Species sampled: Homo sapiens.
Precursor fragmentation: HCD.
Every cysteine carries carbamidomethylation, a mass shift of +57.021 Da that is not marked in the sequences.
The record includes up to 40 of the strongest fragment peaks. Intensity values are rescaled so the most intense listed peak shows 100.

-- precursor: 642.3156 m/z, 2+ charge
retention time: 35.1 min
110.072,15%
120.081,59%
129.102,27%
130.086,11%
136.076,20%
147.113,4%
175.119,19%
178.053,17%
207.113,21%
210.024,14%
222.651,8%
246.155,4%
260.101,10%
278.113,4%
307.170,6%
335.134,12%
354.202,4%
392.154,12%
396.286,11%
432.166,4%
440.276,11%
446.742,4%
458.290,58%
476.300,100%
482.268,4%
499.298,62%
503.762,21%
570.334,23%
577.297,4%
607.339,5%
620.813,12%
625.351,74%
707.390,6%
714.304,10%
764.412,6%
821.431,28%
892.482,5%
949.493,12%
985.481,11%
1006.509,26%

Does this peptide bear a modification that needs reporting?
Yes. Present: carbamylation on the N-terminus.

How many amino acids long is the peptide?
14 residues long.

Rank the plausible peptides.
(carb)-SFGGAGGHAPGVAR
Estimated probability: 99%

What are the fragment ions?
110.072  immonium H
120.081  immonium F
175.119  y1
246.155  y2
260.101  b2-H2O
278.113  b2
335.134  b3
354.202  y7 2+
392.154  b4
446.742  y10 2+
482.268  y5-NH3
499.298  y5
503.762  y12 2+
570.334  y6
577.297  y13 2+
707.390  y7
714.304  b8
764.412  y8
821.431  y9
892.482  y10
949.493  y11
1006.509  y12

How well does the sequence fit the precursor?
By calculation the m/z is 642.3156, which means an error of 0.0 ppm.

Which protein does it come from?
Heterogeneous nuclear ribonucleoprotein M (HNRNPM, P52272), residues 637 to 650.

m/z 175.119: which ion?
The signal at m/z 175.119 corresponds to y1, namely the last residue (R), charge 1+.